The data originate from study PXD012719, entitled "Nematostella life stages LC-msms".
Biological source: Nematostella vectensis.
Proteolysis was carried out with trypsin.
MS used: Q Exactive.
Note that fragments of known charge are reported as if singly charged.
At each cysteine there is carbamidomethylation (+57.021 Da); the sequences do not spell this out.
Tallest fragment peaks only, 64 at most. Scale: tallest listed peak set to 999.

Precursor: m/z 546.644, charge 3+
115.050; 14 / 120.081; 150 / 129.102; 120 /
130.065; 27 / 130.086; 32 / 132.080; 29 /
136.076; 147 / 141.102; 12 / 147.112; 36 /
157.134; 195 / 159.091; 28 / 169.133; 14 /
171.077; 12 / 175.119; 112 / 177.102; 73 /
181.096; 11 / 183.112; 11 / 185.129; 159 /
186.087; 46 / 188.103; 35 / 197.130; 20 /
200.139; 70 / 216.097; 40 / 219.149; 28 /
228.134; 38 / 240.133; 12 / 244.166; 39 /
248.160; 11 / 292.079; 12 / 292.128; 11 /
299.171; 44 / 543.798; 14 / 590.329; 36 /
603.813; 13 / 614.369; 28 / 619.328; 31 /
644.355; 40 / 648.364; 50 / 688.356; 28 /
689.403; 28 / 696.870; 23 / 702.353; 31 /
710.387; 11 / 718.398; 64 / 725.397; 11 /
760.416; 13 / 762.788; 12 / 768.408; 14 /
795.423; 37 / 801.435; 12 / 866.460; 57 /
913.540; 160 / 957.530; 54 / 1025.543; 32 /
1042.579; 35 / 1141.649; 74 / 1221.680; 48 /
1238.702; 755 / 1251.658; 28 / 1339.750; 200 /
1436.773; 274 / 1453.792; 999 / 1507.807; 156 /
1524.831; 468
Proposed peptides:
* LANTPVELRPMQIR	0.99
Modifications: none; Calculated mass: 1636.9083 Da; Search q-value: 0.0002; Source protein: Alpha-mannosidase (NEMVEDRAFT_v1g244860, A7SFA1); Position in protein: 969-982
Labelled peaks:
* 157.134 = a2
* 169.133 = int(PV-28)
* 175.119 = y1
* 185.129 = b2
* 186.087 = int(AN)
* 188.103 = int(NT-28)
* 197.130 = int(PV)
* 216.097 = int(NT)
* 299.171 = b3
* 644.355 = y5
* 718.398 = y12-18^2
* 913.540 = y7
* 1042.579 = y8
* 1141.649 = y9
* 1221.680 = y10-17
* 1238.702 = y10
* 1339.750 = y11
* 1436.773 = y12-17
* 1453.792 = y12
* 1507.807 = y13-17
* 1524.831 = y13